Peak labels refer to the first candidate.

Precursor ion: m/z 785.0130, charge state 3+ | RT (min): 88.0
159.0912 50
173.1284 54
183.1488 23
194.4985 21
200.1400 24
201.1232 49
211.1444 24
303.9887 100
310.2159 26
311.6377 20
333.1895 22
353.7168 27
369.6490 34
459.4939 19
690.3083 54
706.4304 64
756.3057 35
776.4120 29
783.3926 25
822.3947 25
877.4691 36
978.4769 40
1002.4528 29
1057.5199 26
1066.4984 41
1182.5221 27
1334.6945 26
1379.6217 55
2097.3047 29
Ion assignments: 333.1895 y2+; 1066.4984 y9+; 1379.6217 y12+; 690.3083 y12++; 756.3057 b6+; 159.0912 immonium W
Possible identities:
  FM(+15.99)VQSM(+15.99)FAPTDTSDMEAVWK - 0.60
  something else - 0.40
Neutral mass: 2352.017 Da

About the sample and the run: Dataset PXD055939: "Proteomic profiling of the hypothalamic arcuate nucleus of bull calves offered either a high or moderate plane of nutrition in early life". Sample: Bos taurus. The sample: material: hypothalamic arcuate nucleus. Protein digestion was performed with trypsin. Acquisition: HCD on Q Exactive HF.